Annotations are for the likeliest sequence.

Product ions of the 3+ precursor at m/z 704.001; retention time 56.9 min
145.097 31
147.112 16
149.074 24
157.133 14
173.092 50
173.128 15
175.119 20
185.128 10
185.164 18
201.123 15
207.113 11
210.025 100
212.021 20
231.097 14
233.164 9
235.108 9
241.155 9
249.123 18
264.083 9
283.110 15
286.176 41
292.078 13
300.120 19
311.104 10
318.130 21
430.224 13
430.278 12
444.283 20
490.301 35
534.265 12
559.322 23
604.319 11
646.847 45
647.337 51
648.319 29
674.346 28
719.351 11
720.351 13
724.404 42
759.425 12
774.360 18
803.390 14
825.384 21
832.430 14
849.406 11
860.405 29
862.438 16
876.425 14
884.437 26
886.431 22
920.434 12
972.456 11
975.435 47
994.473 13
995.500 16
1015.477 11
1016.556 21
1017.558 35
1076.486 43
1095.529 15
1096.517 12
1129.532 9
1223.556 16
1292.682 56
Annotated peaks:
ion	m/z
y1	175.119
y4	430.278
y5	559.322
y6	674.346
b6	774.360
y7	803.390
y8	860.405
y9	975.435
y10	1076.486
y11	1223.556
Potential peptides: {"HKEMTFIFTDGEDEALAR": "confident, 99%"}
Theoretical neutral mass: 2108.9837 Da | Share of listed intensity explained: 18% | Cleavages seen: 10 of 17 | From protein: Beta-1,3-N-acetylglucosaminyltransferase lunatic fringe (LFNG, Q8NES3) | Residues: 141-158 | Protein's organism: Homo sapiens

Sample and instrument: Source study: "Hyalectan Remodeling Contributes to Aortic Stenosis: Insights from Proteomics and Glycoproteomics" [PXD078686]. Sample from Homo sapiens. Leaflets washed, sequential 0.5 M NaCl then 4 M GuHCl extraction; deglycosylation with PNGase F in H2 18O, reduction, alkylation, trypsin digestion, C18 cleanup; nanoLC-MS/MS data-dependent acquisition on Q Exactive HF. Peptides were produced with trypsin as the protease. The instrument in this experiment was Q Exactive HF; ions were fragmented by HCD.